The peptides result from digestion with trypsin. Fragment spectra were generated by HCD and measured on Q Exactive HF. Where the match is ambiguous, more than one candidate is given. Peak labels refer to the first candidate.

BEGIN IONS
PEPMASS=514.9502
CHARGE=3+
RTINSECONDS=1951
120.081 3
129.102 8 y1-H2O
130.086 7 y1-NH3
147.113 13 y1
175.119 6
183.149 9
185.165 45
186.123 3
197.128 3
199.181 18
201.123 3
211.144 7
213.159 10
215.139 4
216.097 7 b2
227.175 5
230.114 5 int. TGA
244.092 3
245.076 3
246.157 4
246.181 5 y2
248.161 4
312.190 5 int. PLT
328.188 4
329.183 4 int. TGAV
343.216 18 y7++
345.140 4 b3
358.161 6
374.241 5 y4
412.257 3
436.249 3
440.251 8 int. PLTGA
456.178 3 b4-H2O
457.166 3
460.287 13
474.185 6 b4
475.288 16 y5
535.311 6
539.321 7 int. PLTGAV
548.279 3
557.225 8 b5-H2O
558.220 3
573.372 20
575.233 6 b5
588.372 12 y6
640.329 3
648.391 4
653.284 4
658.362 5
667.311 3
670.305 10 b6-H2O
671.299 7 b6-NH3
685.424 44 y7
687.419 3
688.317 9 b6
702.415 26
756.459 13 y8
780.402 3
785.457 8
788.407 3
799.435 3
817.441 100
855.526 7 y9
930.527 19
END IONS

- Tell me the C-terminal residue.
  It is lysine (K).

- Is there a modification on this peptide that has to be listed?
  No, none to report.

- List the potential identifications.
  TNEETIVAPLTGAVK [near certain]

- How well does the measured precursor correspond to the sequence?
  m/z (calc) = 514.9506; error = -0.9 ppm.

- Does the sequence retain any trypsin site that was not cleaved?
  No missed sites.

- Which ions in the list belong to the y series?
  y1, y2, y4, y5, y6, y7, y8 and y9.

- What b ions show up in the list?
  b2, b3, b4, b5 and b6.